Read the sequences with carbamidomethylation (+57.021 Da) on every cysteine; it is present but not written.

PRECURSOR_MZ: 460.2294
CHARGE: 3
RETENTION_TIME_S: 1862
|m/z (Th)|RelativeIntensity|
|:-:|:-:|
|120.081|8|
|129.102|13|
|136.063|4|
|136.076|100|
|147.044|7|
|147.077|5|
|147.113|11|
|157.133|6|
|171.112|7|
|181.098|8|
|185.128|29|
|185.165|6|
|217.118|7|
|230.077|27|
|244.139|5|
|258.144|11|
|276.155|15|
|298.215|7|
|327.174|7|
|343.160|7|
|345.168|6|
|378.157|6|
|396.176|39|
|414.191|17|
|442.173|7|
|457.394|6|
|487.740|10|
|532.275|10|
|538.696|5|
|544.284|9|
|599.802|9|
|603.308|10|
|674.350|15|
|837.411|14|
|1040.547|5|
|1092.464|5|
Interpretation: YQLHYAAGNVDK
Certainty: 99%
Mass error: -1.0 ppm
Intensity explained: 43%
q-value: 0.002
From protein: DNA, SC026 (AO090026000357, Q2UF42)
Taxon: Aspergillus oryzae
Precursor neutral mass: 1377.666 Da
Specificity: one end was not made by the enzyme
Peaks accounted for: y_1-H2O (129.102), immonium Y (136.076), y_1 (147.113), y_9 2+ (487.740), y_5 (532.275), y_10 2+ (544.284), y_11-NH3 2+ (599.802), y_6 (603.308), y_7 (674.350), y_8 (837.411)

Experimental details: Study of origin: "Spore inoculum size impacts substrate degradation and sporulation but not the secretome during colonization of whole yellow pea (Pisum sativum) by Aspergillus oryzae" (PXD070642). The study covers Lathyrus oleraceus and Aspergillus oryzae RIB40. Conditions of this sample: material: aqueous extract of colonized pea; time: 7 days; medium: whole yellow pea (solid-state fermentation). Proteolysis: trypsin. Which instrument? Orbitrap Exploris 480.